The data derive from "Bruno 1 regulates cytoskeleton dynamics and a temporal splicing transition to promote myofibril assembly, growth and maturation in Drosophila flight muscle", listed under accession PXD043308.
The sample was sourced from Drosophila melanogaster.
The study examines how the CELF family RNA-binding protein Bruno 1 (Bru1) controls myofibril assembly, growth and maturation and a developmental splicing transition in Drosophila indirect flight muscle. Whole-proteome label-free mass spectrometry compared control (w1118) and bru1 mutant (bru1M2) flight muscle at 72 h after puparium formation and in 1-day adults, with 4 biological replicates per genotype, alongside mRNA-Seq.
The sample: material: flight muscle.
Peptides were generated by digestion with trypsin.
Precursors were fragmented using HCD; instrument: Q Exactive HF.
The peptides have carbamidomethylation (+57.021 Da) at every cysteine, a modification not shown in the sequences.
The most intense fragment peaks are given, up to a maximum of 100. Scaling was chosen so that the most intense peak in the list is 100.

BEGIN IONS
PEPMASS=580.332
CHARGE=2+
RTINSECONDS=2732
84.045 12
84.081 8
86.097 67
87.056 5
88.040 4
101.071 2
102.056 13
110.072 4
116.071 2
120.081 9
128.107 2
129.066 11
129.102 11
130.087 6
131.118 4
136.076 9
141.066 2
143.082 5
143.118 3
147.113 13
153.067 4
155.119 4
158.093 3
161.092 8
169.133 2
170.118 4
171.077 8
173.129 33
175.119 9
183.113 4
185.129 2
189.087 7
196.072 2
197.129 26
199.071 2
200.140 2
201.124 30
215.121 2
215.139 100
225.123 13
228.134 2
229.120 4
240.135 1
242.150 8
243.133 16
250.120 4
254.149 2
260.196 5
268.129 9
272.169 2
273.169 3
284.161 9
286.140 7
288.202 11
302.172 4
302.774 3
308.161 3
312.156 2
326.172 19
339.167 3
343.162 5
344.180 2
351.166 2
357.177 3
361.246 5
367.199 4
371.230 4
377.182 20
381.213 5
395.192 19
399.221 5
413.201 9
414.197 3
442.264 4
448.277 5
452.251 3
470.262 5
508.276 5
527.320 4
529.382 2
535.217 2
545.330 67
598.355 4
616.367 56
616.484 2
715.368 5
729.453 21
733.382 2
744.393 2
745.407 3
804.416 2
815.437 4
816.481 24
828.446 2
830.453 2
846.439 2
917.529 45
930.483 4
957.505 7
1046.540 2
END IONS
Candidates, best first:
1. EITSLAPSTIK [firm]
Elemental formula: C51H90N12O18; Calculated mass: 1158.6496 Da; Measured neutral mass: 1158.649 Da; Order not fixed by the main ion series: E1-I2
Peak identities: 84.045 immonium E-H2O | 84.081 immonium K-NH3 | 86.097 immonium L/I | 102.056 a1+ | 129.102 y1-H2O+ | 130.087 y1-NH3+ | 147.113 y1+ | 161.092 internal TS-CO | 171.077 internal TS-H2O | 173.129 internal SL-CO | 183.113 internal SL-H2O | 185.129 internal LA | 189.087 internal TS | 201.124 internal SL | 215.139 a2+ | 225.123 b2-H2O+ | 243.133 b2+ | 260.196 y2+ | 268.129 internal PST-H2O | 273.169 y5++ | 284.161 internal ITS-H2O | 286.140 internal PST | 302.172 internal ITS | 326.172 b3-H2O+ | 344.180 b3+ | 357.177 internal APST | 361.246 y3+ | 399.221 internal PSTI | 413.201 b4-H2O+ | 448.277 y4+ | 527.320 y5-H2O+ | 545.330 y5+ | 598.355 y6-H2O+ | 616.367 y6+ | 729.453 y7+ | 816.481 y8+ | 917.529 y9+